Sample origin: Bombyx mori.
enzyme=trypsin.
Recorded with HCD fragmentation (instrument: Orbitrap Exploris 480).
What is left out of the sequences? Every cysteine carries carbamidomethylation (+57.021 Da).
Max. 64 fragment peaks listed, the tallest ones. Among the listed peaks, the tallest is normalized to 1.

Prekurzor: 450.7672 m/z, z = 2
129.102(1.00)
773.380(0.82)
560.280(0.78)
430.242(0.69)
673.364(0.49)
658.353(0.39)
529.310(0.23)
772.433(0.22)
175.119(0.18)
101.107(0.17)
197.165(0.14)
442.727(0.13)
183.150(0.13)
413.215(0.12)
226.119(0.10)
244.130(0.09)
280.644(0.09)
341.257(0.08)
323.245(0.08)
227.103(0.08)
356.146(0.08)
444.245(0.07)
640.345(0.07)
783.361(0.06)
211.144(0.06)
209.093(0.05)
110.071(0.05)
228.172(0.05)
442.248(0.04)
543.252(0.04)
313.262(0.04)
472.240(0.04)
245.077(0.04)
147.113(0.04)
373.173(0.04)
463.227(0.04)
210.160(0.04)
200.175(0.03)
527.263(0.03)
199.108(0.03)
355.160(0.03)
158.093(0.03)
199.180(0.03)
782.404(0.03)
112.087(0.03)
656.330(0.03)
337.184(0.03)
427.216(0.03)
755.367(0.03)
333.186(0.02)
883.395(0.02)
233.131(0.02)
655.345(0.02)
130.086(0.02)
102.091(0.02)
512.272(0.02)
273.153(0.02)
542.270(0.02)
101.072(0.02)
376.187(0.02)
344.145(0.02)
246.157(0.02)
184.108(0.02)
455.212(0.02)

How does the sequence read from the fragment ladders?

The neutral mass calculated from the precursor m/z 450.7672 and charge 2+ is 899.520 Da.

y ions in order from the C-terminus, measured from water plus a proton (19.018):
y1 175.119: +156.101 = R
y ion 463.227: +288.108 = possibly C(+57.02) + K, or C(+57.02) + Q
y ion 560.280: +97.053 = P
y ion 673.364: +113.084 = L/I
y ion 772.433: +99.069 = V
Delta mass, final y ion to intact peptide (MH+): 128.09 = K

b series (read from the N-terminus; start 1.007, a proton):
b2 228.172: +227.165 = possibly K + V
b3 341.257: +113.085 = L/I

So far the sequence reads KVLP{288.108}R, with masses in place of the unread parts. L = Leu or Ile.

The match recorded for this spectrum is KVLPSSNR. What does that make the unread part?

288.108 Da is SSN, whose residues add up to 288.107.
Total: 899.519 Da calculated, 899.520 Da from the precursor.

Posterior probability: 99%
Annotated peaks:
* 101.11 = a1
* 112.09 = imm(R-NH3)
* 158.09 = y1-NH3
* 175.12 = y1
* 200.18 = a2
* 210.16 = b2-H2O
* 211.14 = b2-NH3
* 228.17 = b2
* 280.64 = y5²⁺
* 313.26 = a3
* 323.25 = b3-H2O
* 337.18 = y6²⁺
* 341.26 = b3
* 463.23 = y4
* 542.27 = y5-H2O
* 543.25 = y5-NH3
* 560.28 = y5
* 673.36 = y6
* 772.43 = y7
Likely co-fragmented peptide: KDEVPSAR, 2+, precursor 451.24. Ions: b2 244.13, y2 246.16, y3 333.19, b3 373.17, y4 430.24, b4 472.24, y5 529.31, b6 656.33, y6 658.35, y7 773.38